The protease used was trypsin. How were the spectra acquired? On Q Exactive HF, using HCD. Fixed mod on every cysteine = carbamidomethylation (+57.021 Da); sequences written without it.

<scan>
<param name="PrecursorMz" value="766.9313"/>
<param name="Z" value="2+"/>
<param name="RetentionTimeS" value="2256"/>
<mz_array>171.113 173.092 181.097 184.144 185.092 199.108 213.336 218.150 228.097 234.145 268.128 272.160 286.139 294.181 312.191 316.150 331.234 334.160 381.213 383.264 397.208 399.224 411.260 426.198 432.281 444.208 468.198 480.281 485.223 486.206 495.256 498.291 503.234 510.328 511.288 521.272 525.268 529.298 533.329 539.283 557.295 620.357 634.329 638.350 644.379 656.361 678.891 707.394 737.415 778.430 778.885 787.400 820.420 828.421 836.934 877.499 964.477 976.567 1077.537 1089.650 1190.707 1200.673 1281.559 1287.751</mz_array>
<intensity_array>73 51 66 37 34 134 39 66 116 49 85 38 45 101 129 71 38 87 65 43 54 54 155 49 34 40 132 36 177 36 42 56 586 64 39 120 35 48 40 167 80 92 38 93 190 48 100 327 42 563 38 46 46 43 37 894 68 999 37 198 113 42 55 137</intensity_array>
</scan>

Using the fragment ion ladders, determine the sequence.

Neutral precursor mass: 1531.848 Da, from m/z 766.9313 at charge 2+.

Start at 19.018 (water plus a proton) and follow the y series from the C-terminus:
y2 218.150: +199.132 = possibly A + K
y3 331.234: +113.084 = L/I
y4 432.281: +101.047 = T
y5 533.329: +101.048 = T
y6 620.357: +87.028 = S
y7 707.394: +87.037 = S
y8 778.430: +71.036 = A
y9 877.499: +99.069 = V
y10 976.567: +99.068 = V
y11 1089.650: +113.083 = L/I
y12 1190.707: +101.057 = T
y13 1287.751: +97.044 = P
Subtracting the last y ion from MH+: 245.10 = a gap (residues unknown)

For the b series, read from the N-terminus and start from a proton (1.007):
b? 444.208: +443.201 = a gap (residues unknown)
b? 557.295: +113.087 = L/I
b? 656.361: +99.066 = V

Combined: [245.10]PTLVVASSTTL[199.132]. These steps give only the mass of each gap. I and L are not distinguished.

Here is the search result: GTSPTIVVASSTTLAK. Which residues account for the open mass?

245.10: GTS, 245.101 by calculation
199.132: AK, 199.132 by calculation
The whole peptide comes to 1531.846 Da, against 1531.848 measured.

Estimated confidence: confident, 99%
Assigned peaks:
- VA internal, 171.113
- PT-H2O internal, 181.097
- SP internal, 185.092
- PT internal, 199.108
- y2, 218.150
- b3-H2O, 228.097
- TSP-H2O internal, 268.128
- TSP internal, 286.139
- PTI-H2O internal, 294.181
- PTI internal, 312.191
- y3, 331.234
- IVVA internal, 383.264
- SPTI internal, 399.224
- PTIV internal, 411.260
- b5-H2O, 426.198
- y4, 432.281
- b5, 444.208
- PTIVV internal, 510.328
- a6, 529.298
- y5, 533.329
- b6-H2O, 539.283
- b6, 557.295
- y6, 620.357
- b7-H2O, 638.350
- y13++, 644.379
- b7, 656.361
- y14-H2O++, 678.891
- y7, 707.394
- b8-H2O, 737.415
- y8, 778.430
- y9, 877.499
- y10, 976.567
- y11, 1089.650
- y12, 1190.707
- y13, 1287.751